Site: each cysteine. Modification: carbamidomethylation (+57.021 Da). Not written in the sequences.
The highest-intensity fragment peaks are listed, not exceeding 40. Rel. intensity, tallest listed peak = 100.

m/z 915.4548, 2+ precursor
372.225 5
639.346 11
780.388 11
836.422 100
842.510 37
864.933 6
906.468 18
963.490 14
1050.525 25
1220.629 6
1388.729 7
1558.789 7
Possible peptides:
1. TGPP(ox)GPSGISGPP(ox)GPP(ox)GPAGK: very low
2. TGP(ox)PGPSGISGPP(ox)GPP(ox)GPAGK: very low
Measured neutral mass: 1828.895 Da
Peak annotations (first sequence):
372.225 5 y4
639.346 11 y7
780.388 11 b9
836.422 100 y19^2+
842.510 37 none
864.933 6 y20^2+
906.468 18 y10
963.490 14 y11
1050.525 25 y12
1220.629 6 y14
1388.729 7 none
1558.789 7 none

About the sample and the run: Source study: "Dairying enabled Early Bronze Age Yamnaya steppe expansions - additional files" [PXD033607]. Species of origin: Homo sapiens. The protein sample was treated with trypsin for digestion. Source instrument: Q Exactive HF.